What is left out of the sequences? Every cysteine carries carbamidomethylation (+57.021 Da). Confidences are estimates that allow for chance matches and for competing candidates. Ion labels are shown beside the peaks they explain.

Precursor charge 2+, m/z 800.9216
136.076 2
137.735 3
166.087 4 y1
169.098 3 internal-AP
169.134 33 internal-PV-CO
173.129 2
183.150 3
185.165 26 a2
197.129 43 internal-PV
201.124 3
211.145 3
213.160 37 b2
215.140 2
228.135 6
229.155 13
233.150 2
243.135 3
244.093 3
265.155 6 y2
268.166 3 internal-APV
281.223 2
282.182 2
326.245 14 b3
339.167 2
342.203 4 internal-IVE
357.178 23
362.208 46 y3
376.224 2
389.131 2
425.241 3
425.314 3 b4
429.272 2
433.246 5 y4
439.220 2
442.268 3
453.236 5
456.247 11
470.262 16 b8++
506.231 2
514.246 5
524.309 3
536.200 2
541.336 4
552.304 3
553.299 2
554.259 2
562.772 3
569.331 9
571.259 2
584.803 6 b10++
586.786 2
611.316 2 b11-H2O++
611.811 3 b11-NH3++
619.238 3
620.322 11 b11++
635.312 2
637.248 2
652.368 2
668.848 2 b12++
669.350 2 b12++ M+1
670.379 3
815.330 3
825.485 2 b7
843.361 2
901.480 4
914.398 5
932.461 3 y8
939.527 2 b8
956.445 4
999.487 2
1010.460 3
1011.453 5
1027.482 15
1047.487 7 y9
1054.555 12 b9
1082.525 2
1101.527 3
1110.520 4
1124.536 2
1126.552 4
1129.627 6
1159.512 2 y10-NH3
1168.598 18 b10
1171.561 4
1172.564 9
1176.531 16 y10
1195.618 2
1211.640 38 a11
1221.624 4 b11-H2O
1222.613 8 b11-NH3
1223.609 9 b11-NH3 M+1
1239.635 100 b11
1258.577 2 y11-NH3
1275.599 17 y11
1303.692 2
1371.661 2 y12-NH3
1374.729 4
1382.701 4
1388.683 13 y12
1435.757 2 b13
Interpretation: LVIVEDRNDNAPVF, firm, 99%
Modifications: none; Calculated mass: 1599.8257 Da; Share of listed intensity explained: 68%; Protein: Cadherin-related family member 2 (CDHR2, Q9BYE9); Residues: 111-124; Species: Homo sapiens; Neutral mass: 1599.829 Da

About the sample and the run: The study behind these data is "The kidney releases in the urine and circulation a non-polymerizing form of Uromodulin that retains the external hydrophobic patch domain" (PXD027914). Sample: Homo sapiens. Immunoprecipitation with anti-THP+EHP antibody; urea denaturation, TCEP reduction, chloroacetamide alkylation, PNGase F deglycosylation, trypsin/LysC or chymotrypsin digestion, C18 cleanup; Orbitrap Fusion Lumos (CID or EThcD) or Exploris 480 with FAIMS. Recorded for this sample: method: Orbitrap Fusion Lumos, chymotrypsin digest, EThcD. Proteolysis was carried out with chymotrypsin. Fragmented by HCD.